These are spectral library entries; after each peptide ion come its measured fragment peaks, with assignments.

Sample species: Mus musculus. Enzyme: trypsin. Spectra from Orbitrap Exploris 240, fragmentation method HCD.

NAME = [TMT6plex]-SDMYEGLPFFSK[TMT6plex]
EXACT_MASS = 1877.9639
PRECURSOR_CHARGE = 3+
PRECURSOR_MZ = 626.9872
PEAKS
110.070 7
120.079 18 imm. F
136.074 23 imm. Y
137.488 7
205.329 9
216.547 7
217.130 38 int(PF-28)
228.099 15
228.109 11
230.166 31 tag ion
245.125 16 int(PF)
246.762 7
376.270 33 y1
432.222 30 b2
463.301 42 y2
482.167 7
493.317 17
512.758 7
535.300 9
563.260 40 b3
566.566 7
571.355 7
592.150 8
610.367 71 y3
684.402 16
684.910 17
686.748 8
698.323 10 a4
699.386 9
715.409 15
726.322 28 b4
757.432 38 y4
827.372 9 a5
854.484 23 y5
855.360 31 b5
885.513 8
912.382 100 b6
997.468 16
1041.531 10
1476.799 8
Est. probability: 0.99